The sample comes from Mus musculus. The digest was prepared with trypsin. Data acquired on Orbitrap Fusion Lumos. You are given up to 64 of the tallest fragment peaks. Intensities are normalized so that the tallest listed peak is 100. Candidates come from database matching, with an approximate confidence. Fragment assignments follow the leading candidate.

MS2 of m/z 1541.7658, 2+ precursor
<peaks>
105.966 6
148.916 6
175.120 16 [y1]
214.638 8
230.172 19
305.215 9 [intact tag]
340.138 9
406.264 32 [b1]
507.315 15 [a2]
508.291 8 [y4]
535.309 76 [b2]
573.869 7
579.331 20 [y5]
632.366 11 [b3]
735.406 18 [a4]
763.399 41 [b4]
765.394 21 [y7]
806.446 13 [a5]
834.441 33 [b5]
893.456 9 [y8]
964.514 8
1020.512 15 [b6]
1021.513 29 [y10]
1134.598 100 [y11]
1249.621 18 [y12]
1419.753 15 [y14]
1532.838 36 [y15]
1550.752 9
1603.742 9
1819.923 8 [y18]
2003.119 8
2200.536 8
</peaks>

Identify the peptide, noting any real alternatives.
[+304.2071]-TEPMAWNETADLGLDIGAQGEALGYR (prob. 99%)

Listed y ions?
y1, y4, y5, y7, y8, y10, y11, y12, y14, y15 and y18.